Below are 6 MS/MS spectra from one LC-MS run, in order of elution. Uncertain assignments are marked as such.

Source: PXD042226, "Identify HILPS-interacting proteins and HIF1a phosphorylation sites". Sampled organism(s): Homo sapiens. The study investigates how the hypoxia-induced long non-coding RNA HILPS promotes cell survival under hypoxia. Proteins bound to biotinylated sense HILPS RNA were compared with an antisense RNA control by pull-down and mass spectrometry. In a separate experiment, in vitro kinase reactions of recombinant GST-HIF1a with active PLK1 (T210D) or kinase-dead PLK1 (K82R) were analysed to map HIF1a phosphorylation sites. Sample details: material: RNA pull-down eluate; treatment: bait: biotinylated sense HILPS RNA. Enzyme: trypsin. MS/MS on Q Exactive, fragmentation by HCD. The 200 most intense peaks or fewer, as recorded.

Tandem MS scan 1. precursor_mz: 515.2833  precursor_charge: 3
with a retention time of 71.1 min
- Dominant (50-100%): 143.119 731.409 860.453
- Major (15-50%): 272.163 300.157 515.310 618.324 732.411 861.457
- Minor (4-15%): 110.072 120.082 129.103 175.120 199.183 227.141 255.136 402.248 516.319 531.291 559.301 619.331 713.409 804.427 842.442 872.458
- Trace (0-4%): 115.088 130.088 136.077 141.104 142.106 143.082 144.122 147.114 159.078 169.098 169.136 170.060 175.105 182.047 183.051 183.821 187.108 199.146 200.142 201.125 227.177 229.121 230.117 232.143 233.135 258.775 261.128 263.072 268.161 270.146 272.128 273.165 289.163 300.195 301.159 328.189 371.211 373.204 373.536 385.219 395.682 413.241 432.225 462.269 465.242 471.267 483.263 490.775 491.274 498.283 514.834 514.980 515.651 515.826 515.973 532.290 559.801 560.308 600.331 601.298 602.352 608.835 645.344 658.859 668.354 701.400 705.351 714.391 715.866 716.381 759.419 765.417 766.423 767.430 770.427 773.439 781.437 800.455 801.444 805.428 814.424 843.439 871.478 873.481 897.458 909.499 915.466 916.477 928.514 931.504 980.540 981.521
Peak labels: 175.120 y1 +R, 232.143 y2 +G, 432.225 y4 +AE, 531.291 y5 +V, 668.354 y6 +H, 781.437 y7 +I, 909.499 y8 +Q, 980.540 y9 +A, 490.775 y9++, 559.301 y10++ +H, 608.835 y11++ +V, 328.189 b3 +VDL, 373.204 b7-H2O++, 498.283 b9-H2O++, 187.108 a2, 300.195 a3, 110.072 H immonium, 491.274 y9++ isotope, 532.290 y5 isotope, 559.801 y10++ isotope, 560.308 y10++ 2nd isotope
Candidate sequences: {"VDLVHAQIHVAEGR": "90%"}
Monoisotopic mass: 1542.8267 Da
Bonds covered: 10 of 13
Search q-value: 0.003
Source protein: Pyruvate carboxylase, mitochondrial (PC, P11498)
Protein's organism: Homo sapiens

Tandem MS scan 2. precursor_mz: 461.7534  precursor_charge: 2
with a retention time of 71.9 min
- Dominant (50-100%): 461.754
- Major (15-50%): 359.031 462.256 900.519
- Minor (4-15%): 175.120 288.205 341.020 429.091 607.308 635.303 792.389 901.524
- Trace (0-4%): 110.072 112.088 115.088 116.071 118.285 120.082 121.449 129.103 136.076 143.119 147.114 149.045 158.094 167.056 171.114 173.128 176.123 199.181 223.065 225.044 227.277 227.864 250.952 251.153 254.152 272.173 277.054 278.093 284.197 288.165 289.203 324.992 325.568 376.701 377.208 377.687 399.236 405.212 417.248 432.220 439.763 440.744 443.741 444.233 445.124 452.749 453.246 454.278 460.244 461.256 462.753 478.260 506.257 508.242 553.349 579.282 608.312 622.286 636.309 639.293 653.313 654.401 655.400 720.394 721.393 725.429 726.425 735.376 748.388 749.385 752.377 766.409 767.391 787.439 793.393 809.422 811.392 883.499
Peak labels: 175.120 y1 +R, 288.205 y2 +I, 417.248 y3 +E, 376.701 y6++ +LAE[+21.9819], 809.422 y7 +G, 405.212 y7++, 171.114 b2 +IG, 284.197 b3 +L, 506.257 b5 +AE[+21.9819], 635.303 b6 +E, 748.388 b7 +I, 158.094 y1-NH3, 399.236 y3-H2O, 622.286 y5-NH3, 735.376 y6-NH3, 792.389 y7-NH3, 143.119 a2, 607.308 a6, 720.394 a7, 452.749 precursor-H2O++, 453.246 precursor-NH3++, 461.754 precursor++, 112.088 R-NH3 immonium, 176.123 y1 isotope, 462.256 precursor++ isotope, 462.753 precursor++ 2nd isotope, 608.312 a6 isotope, 636.309 b6 isotope, 721.393 a7 isotope, 793.393 y7-NH3 isotope
Candidate sequences: {"IGLAEEIR and a sodium ion in place of a proton (+21.982 Da), position not fixed by the fragments": "90%"}
Source protein: Acetyl-CoA carboxylase 1 (ACACA, Q13085)
Protein's organism: Homo sapiens

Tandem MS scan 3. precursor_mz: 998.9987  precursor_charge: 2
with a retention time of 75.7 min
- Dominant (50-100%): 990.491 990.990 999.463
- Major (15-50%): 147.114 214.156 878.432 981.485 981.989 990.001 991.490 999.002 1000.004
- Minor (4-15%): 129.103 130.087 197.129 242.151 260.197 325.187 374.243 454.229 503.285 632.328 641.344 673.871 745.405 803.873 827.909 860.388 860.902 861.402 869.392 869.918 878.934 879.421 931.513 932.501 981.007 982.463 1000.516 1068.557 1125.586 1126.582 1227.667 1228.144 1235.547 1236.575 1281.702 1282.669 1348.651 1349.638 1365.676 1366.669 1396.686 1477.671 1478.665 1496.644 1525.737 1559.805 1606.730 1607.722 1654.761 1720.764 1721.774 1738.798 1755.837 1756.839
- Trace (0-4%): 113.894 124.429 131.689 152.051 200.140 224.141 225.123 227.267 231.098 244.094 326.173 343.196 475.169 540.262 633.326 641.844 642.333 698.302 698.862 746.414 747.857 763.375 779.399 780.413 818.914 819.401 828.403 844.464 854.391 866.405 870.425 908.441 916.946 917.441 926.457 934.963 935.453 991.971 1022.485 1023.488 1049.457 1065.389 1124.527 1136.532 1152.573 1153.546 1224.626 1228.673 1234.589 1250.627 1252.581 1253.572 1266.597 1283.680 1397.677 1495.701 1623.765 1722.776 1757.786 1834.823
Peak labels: 147.114 y1 +K, 260.197 y2 +I, 374.243 y3 +N, 503.285 y4 +E, 632.328 y5 +E, 745.405 y6 +I, 844.464 y7 +V, 931.513 y8 +S, 1125.586 y9 +H[+57.0215], 1281.702 y11 +GV, 641.344 y11++, 1396.686 y12 +D, 698.862 y12++, 1525.737 y13 +E, 763.375 y13++, 1654.761 y14 +E, 827.909 y14++, 1755.837 y15 +T, 878.432 y15++, 934.963 y16++ +L, 242.151 b2 +QL, 343.196 b3 +T, 1252.581 b11, 1365.676 b12 +I, 747.857 b13++ +E, 1623.765 b14 +E, 869.392 b15++ +N, 129.103 y1-H2O, 130.087 y1-NH3, 819.401 y14-NH3++, 1738.798 y15-NH3, 869.918 y15-NH3++, 926.457 y16-NH3++, 224.141 b2-H2O, 225.123 b2-NH3, 325.187 b3-H2O, 326.173 b3-NH3, 454.229 b4-H2O, 698.302 b6-H2O, 854.391 b8-H2O, 1049.457 b9-NH3, 1234.589 b11-H2O, 1235.547 b11-NH3, 1348.651 b12-NH3, 1477.671 b13-NH3, 1606.730 b14-NH3, 803.873 b14-NH3++, 1720.764 b15-NH3, 860.388 b15-H2O++, 860.902 b15-NH3++, 916.946 b16-H2O++, 214.156 a2, 990.001 precursor-H2O++, 990.491 precursor-NH3++, 231.098 int. TE, 244.094 int. EN, 475.169 int. TEED, 633.326 y5 isotope, 641.844 y11++ isotope, 746.414 y6 isotope, 828.403 y14++ isotope, 861.402 b15-NH3++ isotope, 870.425 y15-NH3++ isotope, 878.934 y15++ isotope, 917.441 b16-H2O++ isotope, 990.990 precursor-NH3++ isotope, 991.490 precursor-NH3++ 2nd isotope, 1126.582 y9 isotope, 1366.669 b12 isotope, 1478.665 b13-NH3 isotope, 1607.722 b14-NH3 isotope, 1721.774 b15-NH3 isotope, 1722.776 b15-NH3 2nd isotope, 1756.839 y15 isotope
Candidate sequences: {"QLTEEDGVH[+57.0215]SVIEENIK": "75%", "another sequence or form": "25%"}

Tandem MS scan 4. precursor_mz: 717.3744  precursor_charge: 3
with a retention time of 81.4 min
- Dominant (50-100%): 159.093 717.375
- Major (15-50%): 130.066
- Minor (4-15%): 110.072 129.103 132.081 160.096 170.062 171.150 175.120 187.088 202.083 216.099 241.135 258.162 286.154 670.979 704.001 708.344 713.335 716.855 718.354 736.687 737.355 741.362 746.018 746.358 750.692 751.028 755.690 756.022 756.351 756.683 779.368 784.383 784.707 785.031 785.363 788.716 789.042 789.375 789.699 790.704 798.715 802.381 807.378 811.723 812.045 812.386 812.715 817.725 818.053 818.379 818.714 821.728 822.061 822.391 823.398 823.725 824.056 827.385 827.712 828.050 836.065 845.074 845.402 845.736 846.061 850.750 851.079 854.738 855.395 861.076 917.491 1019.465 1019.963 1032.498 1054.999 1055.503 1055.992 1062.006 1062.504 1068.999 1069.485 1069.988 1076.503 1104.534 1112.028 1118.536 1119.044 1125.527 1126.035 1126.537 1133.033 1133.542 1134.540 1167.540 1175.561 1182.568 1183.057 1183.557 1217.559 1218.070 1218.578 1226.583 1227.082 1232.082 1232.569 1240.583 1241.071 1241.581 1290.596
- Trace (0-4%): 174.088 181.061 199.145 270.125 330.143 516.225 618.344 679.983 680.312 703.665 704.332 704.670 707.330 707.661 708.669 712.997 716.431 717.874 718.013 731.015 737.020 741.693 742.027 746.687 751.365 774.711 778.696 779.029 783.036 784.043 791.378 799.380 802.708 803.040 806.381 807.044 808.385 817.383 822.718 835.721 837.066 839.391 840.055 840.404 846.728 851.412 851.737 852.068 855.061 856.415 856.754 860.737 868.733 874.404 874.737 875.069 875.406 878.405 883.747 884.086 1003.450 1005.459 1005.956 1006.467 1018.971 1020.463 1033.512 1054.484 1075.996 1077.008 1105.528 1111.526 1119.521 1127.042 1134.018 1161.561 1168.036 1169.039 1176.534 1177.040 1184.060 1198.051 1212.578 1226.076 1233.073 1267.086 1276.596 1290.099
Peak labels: 175.120 y1 +R, 618.344 y5, 917.491 y8 +GQ[+0.9840]I, 1032.498 y9 +D, 1133.542 y10 +T, 717.375 precursor+++, 110.072 H immonium, 1134.540 y10 isotope
Candidate sequences: {"KIHNANPELTDGQ[+0.9840]IQAMLR": "20%", "KIHNANPELTDGQIQ[+0.9840]AMLR": "20%", "another sequence or form": "60%"}

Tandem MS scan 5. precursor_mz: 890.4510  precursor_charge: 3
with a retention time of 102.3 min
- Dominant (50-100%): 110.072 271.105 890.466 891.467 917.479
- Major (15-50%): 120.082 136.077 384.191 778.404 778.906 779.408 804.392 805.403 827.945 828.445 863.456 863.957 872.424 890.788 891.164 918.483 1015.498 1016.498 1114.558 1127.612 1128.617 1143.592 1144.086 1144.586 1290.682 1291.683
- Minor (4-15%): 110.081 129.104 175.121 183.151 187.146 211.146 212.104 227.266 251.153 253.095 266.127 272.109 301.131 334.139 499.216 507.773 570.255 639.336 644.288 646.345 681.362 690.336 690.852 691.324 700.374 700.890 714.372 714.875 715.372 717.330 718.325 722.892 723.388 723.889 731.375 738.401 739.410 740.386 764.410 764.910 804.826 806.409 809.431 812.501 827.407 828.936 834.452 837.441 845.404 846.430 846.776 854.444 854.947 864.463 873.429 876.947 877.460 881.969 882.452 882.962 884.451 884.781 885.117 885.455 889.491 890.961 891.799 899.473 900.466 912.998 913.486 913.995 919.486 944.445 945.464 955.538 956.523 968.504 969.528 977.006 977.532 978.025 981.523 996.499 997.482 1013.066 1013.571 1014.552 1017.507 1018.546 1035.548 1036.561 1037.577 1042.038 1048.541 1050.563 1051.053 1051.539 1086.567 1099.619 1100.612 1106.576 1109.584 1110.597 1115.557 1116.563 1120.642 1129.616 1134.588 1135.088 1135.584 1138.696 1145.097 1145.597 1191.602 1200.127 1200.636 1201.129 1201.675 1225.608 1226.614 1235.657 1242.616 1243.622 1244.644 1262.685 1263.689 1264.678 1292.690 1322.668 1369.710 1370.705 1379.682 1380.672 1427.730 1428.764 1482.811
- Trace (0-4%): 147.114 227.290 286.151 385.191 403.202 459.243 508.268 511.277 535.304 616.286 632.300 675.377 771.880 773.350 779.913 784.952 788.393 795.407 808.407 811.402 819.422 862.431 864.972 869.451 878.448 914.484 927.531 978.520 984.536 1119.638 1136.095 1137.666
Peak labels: 271.105 y2 +HD, 384.191 y3 +L, 499.216 y4 +D, 570.255 y5 +A, 717.330 y6 +F, 944.445 y8 +VQ, 1015.498 y9 +A, 1114.558 y10 +V, 1242.616 y11 +Q, 1379.682 y12 +H, 690.336 y12++, 771.880 y13++ +Y, 876.947 y15++ +PI, 795.407 y20+++, 286.151 b2 +ER, 804.392 b6, 917.479 b7 +I, 459.243 b7++, 1014.552 b8 +P, 507.773 b8++, 1127.612 b9 +I, 1290.682 b10 +Y, 1427.730 b11 +H, 714.372 b11++, 778.404 b12++ +Q, 827.945 b13++ +V, 863.456 b14++ +A, 912.998 b15++ +V, 977.006 b16++ +Q, 1050.563 b17++ +F, 1143.592 b19++ +AD, 1200.127 b20++ +L, 253.095 y2-H2O, 997.482 y9-H2O, 1225.608 y11-NH3, 981.523 y17-NH3++, 899.473 b7-H2O, 900.466 b7-NH3, 1109.584 b9-H2O, 819.422 b13-NH3++, 854.444 b14-H2O++, 968.504 b16-NH3++, 1042.038 b17-NH3++, 1134.588 b19-H2O++, 1191.602 b20-NH3++, 1099.619 a9, 1262.685 a10, 884.451 precursor-H2O+++, 183.151 int. IP-CO, 211.146 int. IP, 251.153 int. LH, 266.127 int. HQ, 301.131 int. YH, 334.139 int. FAD, 738.401 int. PIYHQV, 110.072 H immonium, 120.082 F immonium, 136.077 Y immonium, 272.109 y2 isotope, 385.191 y3 isotope, 714.875 b11++ isotope, 715.372 b11++ 2nd isotope, 739.410 int. PIYHQV isotope, 778.906 b12++ isotope, 779.408 b12++ 2nd isotope, 779.913 b12++ 3rd isotope, 805.403 b6 isotope, 806.409 b6 2nd isotope, 828.445 b13++ isotope, 854.947 b14-H2O++ isotope, 863.957 b14++ isotope, 864.463 b14++ 2nd isotope, 864.972 b14++ 3rd isotope, 884.781 precursor-H2O+++ isotope, 885.117 precursor-H2O+++ 2nd isotope, 885.455 precursor-H2O+++ 3rd isotope, 918.483 b7 isotope, 919.486 b7 2nd isotope, 1016.498 y9 isotope, 1017.507 y9 2nd isotope, 1110.597 b9-H2O isotope, 1115.557 y10 isotope, 1116.563 y10 2nd isotope, 1128.617 b9 isotope, 1129.616 b9 2nd isotope, 1135.088 b19-H2O++ isotope, 1135.584 b19-H2O++ 2nd isotope, 1136.095 b19-H2O++ 3rd isotope, 1144.086 b19++ isotope, 1144.586 b19++ 2nd isotope, 1145.097 b19++ 3rd isotope, 1200.636 b20++ isotope, 1201.129 b20++ 2nd isotope, 1226.614 y11-NH3 isotope, 1243.622 y11 isotope, 1263.689 a10 isotope, 1291.683 b10 isotope, 1292.690 b10 2nd isotope
Candidate sequences: {"EREEFLIPIYHQVAVQFADLHD": "98%"}
Monoisotopic mass: 2668.3286 Da
Bonds covered: 16 of 21
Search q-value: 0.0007
Source protein: Acetyl-CoA carboxylase 1 (ACACA, Q13085)
Protein's organism: Homo sapiens

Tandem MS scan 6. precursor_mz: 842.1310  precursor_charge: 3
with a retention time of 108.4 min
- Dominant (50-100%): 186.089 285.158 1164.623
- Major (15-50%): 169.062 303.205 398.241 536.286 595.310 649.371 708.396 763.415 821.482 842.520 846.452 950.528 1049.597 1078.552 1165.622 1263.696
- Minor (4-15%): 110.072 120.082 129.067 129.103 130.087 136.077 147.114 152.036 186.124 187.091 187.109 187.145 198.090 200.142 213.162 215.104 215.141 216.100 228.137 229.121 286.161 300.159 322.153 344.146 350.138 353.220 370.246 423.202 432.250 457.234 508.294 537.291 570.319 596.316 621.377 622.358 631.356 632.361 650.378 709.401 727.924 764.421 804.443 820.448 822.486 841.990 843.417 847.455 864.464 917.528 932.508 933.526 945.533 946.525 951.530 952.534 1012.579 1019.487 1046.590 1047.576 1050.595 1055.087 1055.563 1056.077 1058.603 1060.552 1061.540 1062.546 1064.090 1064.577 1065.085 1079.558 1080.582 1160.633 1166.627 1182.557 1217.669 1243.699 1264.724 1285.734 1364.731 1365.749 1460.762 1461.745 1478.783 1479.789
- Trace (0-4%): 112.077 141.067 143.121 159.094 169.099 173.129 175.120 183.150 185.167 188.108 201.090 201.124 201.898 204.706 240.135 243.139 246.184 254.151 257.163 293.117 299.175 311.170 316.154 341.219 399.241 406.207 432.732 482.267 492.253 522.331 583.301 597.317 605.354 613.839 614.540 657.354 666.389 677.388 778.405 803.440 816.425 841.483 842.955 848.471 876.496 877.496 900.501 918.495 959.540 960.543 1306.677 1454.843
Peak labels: 147.114 y1 +K, 246.184 y2 +V, 303.205 y3 +G, 432.250 y4 +E, 595.310 y5 +Y, 708.396 y6 +I, 821.482 y7 +L, 950.528 y8 +E, 1049.597 y9 +V, 1164.623 y10 +D, 1263.696 y11 +V, 632.361 y11++, 1364.731 y12 +T, 1478.783 y13 +N, 1064.090 y19++, 186.089 b2 +GQ, 285.158 b3 +V, 398.241 b4 +L, 820.448 b8, 933.526 b9 +L, 1046.590 b10 +L, 1160.633 b11 +N, 631.356 b12++ +T, 129.103 y1-H2O, 130.087 y1-NH3, 804.443 y7-NH3, 932.508 y8-H2O, 1460.762 y13-H2O, 1461.745 y13-NH3, 1055.087 y19-H2O++, 1055.563 y19-NH3++, 169.062 b2-NH3, 1243.699 b12-H2O, 622.358 b12-H2O++, 900.501 b17-NH3++, 257.163 a3, 370.246 a4, 169.099 int. PA, 173.129 int. TV-CO, 185.167 int. VL-CO, 187.109 int. VD-CO, 187.145 int. TL-CO, 198.090 int. NT-H2O, 200.142 int. QV-CO, 201.124 int. TV, 213.162 int. VL, 215.104 int. VD, 215.141 int. TL, 216.100 int. NT, 228.137 int. QV, 229.121 int. VE, 293.117 int. YE, 316.154 int. TVD, 322.153 int. PAH[+15.9949], 341.219 int. QVL, 344.146 int. DVE, 350.138 int. YEG, 423.202 int. PAH[+15.9949]T, 457.234 int. DVEL, 536.286 int. PAH[+15.9949]TL, 649.371 int. PAH[+15.9949]TLL, 110.072 H immonium, 136.077 Y immonium, 187.091 b2 isotope, 286.161 b3 isotope, 399.241 b4 isotope, 537.291 int. PAH[+15.9949]TL isotope, 596.316 y5 isotope, 597.317 y5 2nd isotope, 650.378 int. PAH[+15.9949]TLL isotope, 709.401 y6 isotope, 822.486 y7 isotope, 951.530 y8 isotope, 952.534 y8 2nd isotope, 1050.595 y9 isotope, 1165.622 y10 isotope, 1166.627 y10 2nd isotope, 1479.789 y13 isotope
Candidate sequences: {"GQVLPAH[+15.9949]TLLNTVDVELIYEGVK": "40%", "GQVLP[+15.9949]AHTLLNTVDVELIYEGVK": "20%", "another sequence or form": "40%"}